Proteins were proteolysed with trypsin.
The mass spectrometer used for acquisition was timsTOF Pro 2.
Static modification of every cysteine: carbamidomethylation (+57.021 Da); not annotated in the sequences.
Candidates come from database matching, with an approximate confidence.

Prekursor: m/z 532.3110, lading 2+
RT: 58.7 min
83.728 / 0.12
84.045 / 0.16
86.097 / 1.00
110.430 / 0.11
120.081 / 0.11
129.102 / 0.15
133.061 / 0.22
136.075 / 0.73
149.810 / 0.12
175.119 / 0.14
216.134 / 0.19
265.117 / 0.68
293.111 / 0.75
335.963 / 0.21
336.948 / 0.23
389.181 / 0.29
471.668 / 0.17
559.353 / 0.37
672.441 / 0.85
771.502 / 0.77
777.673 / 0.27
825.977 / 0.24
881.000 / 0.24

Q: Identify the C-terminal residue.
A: Arginine (R)

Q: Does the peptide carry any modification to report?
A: None.

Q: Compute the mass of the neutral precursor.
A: 1062.607 Da, from (m/z − 1.00728) × 2.

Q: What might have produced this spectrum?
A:
  YEVLLTGLR (98%)

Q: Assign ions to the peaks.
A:
| m/z | ion |
|---|---|
| 84.045 | immonium E-H2O |
| 86.097 | immonium L/I |
| 136.075 | immonium Y |
| 175.119 | y1 |
| 265.117 | a2 |
| 293.111 | b2 |
| 559.353 | y5 |
| 672.441 | y6 |
| 771.502 | y7 |

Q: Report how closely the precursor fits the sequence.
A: The calculated m/z comes out at 532.3109, for an error of +0.1 ppm.